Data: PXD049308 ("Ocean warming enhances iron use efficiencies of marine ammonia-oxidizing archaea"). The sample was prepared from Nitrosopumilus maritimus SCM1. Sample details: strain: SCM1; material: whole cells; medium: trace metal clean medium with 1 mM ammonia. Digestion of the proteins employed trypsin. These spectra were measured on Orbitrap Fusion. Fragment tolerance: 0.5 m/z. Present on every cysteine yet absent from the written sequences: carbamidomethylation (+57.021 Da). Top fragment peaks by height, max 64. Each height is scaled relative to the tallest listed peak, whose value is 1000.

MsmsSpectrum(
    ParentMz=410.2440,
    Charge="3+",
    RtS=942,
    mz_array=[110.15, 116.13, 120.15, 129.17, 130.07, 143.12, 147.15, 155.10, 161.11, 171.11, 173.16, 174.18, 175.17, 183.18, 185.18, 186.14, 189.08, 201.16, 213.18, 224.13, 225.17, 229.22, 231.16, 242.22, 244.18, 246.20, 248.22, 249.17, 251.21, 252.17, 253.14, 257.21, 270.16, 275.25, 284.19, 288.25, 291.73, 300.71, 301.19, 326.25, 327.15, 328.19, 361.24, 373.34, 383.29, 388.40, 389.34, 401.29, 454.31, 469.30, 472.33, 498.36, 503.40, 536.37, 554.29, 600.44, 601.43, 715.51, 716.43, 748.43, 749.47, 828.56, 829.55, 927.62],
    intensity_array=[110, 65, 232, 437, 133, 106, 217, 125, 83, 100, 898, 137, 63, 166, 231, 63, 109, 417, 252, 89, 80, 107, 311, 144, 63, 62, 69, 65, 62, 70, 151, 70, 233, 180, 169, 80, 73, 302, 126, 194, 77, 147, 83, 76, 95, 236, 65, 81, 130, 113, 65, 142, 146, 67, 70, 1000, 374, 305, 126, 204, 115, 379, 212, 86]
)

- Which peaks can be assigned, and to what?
  147.15 = y1 +K; 275.25 = y2 +K; 388.40 = y3 +L; 503.40 = y4 +D; 252.17 = y4^2; 600.44 = y5 +P; 300.71 = y5^2; 715.51 = y6 +D; 828.56 = y7 +I; 927.62 = y8 +V; 201.16 = b2 +LS; 401.29 = b4 +TV; 129.17 = y1-H2O; 257.21 = y2-H2O; 291.73 = y5-H2O^2; 183.18 = b2-H2O; 284.19 = b3-H2O; 383.29 = b4-H2O; 173.16 = a2; 373.34 = a4; 389.34 = y3 isotope; 601.43 = y5 isotope; 716.43 = y6 isotope; 829.55 = y7 isotope

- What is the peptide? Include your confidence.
  LSTVIDPDLKK
Reliability: very strong, 99%
Other contenders: none found

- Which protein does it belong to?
  Iron-sulfur cluster carrier protein (Nmar_1234, A9A1F1), residues 11 to 21.